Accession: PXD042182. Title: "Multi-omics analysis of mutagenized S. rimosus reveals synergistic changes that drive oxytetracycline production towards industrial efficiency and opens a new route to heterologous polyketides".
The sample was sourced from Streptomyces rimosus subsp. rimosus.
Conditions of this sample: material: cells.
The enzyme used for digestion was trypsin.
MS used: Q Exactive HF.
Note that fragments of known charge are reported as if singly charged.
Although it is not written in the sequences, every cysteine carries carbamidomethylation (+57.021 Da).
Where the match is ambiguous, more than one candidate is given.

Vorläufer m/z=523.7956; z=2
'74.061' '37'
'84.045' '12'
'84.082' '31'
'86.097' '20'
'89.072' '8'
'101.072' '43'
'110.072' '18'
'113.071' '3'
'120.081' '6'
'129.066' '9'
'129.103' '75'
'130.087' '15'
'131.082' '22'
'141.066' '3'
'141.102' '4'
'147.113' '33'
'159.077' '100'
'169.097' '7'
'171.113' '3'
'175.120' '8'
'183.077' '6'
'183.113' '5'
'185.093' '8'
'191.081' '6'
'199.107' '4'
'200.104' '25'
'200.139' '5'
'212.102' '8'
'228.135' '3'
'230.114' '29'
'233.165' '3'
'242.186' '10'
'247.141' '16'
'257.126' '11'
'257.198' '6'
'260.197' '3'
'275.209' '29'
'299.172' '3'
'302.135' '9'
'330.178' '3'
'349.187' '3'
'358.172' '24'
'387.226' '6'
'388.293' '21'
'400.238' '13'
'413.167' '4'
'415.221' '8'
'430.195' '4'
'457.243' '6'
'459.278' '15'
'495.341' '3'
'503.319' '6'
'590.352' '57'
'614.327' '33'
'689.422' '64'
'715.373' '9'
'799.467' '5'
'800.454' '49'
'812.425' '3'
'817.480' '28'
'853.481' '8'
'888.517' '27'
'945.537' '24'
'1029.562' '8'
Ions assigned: 74.061 is a1, 84.045 is immonium Q-NH3, 84.082 is immonium K-NH3, 86.097 is immonium L/I, 101.072 is immonium Q, 129.066 is internal GA, 129.103 is y1-H2O, 130.087 is y1-NH3, 131.082 is a2, 141.066 is b2-H2O, 147.113 is y1, 159.077 is b2, 200.104 is internal AQ, 200.139 is internal QV-CO, 212.102 is b3-H2O, 228.135 is internal QV, 230.114 is b3, 242.186 is internal IK, 257.126 is internal GAQ, 257.198 is y2-H2O, 275.209 is y2, 299.172 is internal AQV, 302.135 is internal VSD, 330.178 is a4, 358.172 is b4, 388.293 is y3, 400.238 is y7-H2O++, 415.221 is internal VSDI, 430.195 is internal QVSD, 457.243 is b5, 503.319 is y4, 590.352 is y5, 689.422 is y6, 799.467 is y7-H2O, 800.454 is y7-NH3, 817.480 is y7, 888.517 is y8, 945.537 is y9
Top candidate: TGAQVSDIKK
Confidence: 99%
Modifications: none; Intensity explained: 82%; Bonds covered: 9 of 9; Protein: Malate dehydrogenase (mdh1, A0ABY3Z0G5); Species: Streptomyces rimosus